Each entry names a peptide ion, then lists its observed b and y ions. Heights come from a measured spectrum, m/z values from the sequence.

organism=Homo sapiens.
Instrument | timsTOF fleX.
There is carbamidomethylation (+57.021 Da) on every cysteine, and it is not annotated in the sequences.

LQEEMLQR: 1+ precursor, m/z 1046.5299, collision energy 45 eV
1) 242.150 → 50 "b2"
2) 547.302 → 18 "y4"
3) 631.276 → 100 "b5"
4) 676.345 → 81 "y5"
5) 744.360 → 66 "b6"
6) 872.418 → 28 "b7"

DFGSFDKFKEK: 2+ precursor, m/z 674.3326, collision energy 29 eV
1) 263.103 → 100 "b2"
2) 276.155 → 57 "y2"
3) 320.124 → 53 "b3"
4) 404.250 → 24 "y3"
5) 407.156 → 25 "b4"
6) 551.319 → 73 "y4"
7) 669.251 → 80 "b6"
8) 679.414 → 39 "y5"
9) 794.441 → 95 "y6"
10) 797.346 → 58 "b7"
11) 941.509 → 13 "y7"
12) 944.415 → 55 "b8"
13) 1028.541 → 55 "y8"
14) 1072.510 → 12 "b9"
15) 1085.563 → 54 "y9"
16) 1201.552 → 53 "b10"

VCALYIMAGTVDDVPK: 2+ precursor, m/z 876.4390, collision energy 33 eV
1) 244.166 → 49 "y2"
2) 331.143 → 74 "b3"
3) 444.228 → 100 "b4"
4) 458.261 → 45 "y4"
5) 573.288 → 24 "y5"
6) 607.291 → 65 "b5"
7) 672.356 → 82 "y6"
8) 720.375 → 57 "b6"
9) 773.404 → 29 "y7"
10) 830.425 → 51 "y8"
11) 851.415 → 19 "b7"
12) 901.463 → 81 "y9"
13) 922.453 → 64 "b8"
14) 979.474 → 7 "b9"
15) 1032.503 → 24 "y10"
16) 1080.522 → 40 "b10"
17) 1145.587 → 74 "y11"
18) 1179.590 → 21 "b11"
19) 1308.650 → 36 "y12"
20) 1421.734 → 58 "y13"
21) 1492.772 → 13 "y14"

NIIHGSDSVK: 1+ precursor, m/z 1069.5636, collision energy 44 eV
1) 729.353 → 67 "y7"
2) 737.358 → 100 "b7"
3) 824.390 → 34 "b8"
4) 842.437 → 27 "y8"
5) 923.458 → 54 "b9"

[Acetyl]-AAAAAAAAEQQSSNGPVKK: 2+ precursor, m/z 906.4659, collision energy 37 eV
1) 256.129 → 100 "b3"
2) 327.166 → 78 "b4"
3) 398.203 → 88 "b5"
4) 469.241 → 79 "b6"
5) 642.393 → 46 "y6"
6) 740.357 → 70 "b9"
7) 816.457 → 51 "y8"
8) 944.516 → 58 "y9"
9) 1072.575 → 94 "y10"
10) 1272.654 → 53 "y12"
11) 1343.691 → 76 "y13"

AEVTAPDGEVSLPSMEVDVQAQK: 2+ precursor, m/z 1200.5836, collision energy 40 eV
1) 474.267 → 79 "y4"
2) 787.431 → 71 "y7"
3) 870.384 → 100 "b9"
4) 1169.568 → 30 "b12"
5) 1231.599 → 64 "y11"

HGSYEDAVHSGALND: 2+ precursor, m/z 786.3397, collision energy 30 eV
1) 489.230 → 83 "y5"
2) 713.321 → 100 "y7"
3) 760.290 → 94 "b7"
4) 859.358 → 51 "b8"
5) 883.427 → 42 "y9"
6) 996.417 → 27 "b9"
7) 1211.508 → 12 "b12"
8) 1377.592 → 79 "y13"

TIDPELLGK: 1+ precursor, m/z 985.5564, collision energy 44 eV
1) 317.218 → 85 "y3"
2) 330.166 → 94 "b3"
3) 656.398 → 100 "y6"
4) 669.345 → 44 "b6"
5) 771.425 → 64 "y7"
6) 782.429 → 39 "b7"
7) 839.451 → 47 "b8"

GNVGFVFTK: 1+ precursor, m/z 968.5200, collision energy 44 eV
1) 328.162 → 100 "b4"
2) 395.229 → 80 "y3"
3) 475.230 → 100 "b5"
4) 494.297 → 65 "y4"
5) 574.298 → 46 "b6"
6) 698.387 → 77 "y6"
7) 721.367 → 85 "b7"
8) 797.456 → 86 "y7"
9) 822.414 → 82 "b8"

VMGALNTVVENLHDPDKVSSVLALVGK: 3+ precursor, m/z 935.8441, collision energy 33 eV
1) 359.175 → 65 "b4"
2) 714.409 → 100 "y14^2+"
3) 786.508 → 54 "y8"
4) 873.540 → 50 "y9"
5) 896.502 → 65 "y17^2+"
6) 1110.615 → 57 "y21^2+"
7) 1259.697 → 60 "y24^2+"
8) 1288.208 → 50 "y25^2+"

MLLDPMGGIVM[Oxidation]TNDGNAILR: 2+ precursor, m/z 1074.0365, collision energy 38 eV
1) 473.243 → 65 "b4"
2) 570.296 → 100 "b5"
3) 701.336 → 11 "b6"
4) 758.358 → 38 "b7"
5) 815.379 → 14 "b8"
6) 928.463 → 53 "b9"
7) 973.506 → 65 "y9"
8) 1275.615 → 30 "b12"

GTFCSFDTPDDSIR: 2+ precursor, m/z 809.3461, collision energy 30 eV
1) 375.235 → 100 "y3"
2) 466.175 → 76 "b4"
3) 490.262 → 75 "y4"
4) 553.208 → 49 "b5"
5) 605.289 → 31 "y5"
6) 700.276 → 60 "b6"
7) 702.342 → 84 "y6"
8) 803.389 → 70 "y7"
9) 815.303 → 29 "b7"
10) 916.351 → 34 "b8"
11) 918.416 → 60 "y8"
12) 1065.485 → 16 "y9"
13) 1152.517 → 84 "y10"
14) 1312.547 → 55 "y11"

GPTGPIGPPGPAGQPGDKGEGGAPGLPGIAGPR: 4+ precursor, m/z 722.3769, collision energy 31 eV
1) 329.193 → 43 "y3"
2) 334.198 → 52 "y7^2+"
3) 390.740 → 34 "y8^2+"
4) 400.230 → 33 "y4"
5) 467.777 → 86 "y10^2+"
6) 513.314 → 35 "y5"
7) 523.287 → 28 "b6"
8) 570.336 → 38 "y6"
9) 580.309 → 28 "b7"
10) 667.389 → 100 "y7"
11) 677.362 → 22 "b8"
12) 780.473 → 21 "y8"
13) 831.436 → 11 "b10"
14) 837.494 → 20 "y9"
15) 851.947 → 56 "y19^2+"
16) 934.547 → 16 "y10"
17) 944.487 → 28 "y21^2+"
18) 976.977 → 44 "b23^2+"
19) 999.526 → 21 "b12"
20) 1054.014 → 31 "b25^2+"
21) 1056.547 → 23 "b13"
22) 1110.556 → 57 "b26^2+"
23) 1119.627 → 4 "y13"
24) 1184.606 → 18 "b14"
25) 1187.593 → 38 "b28^2+"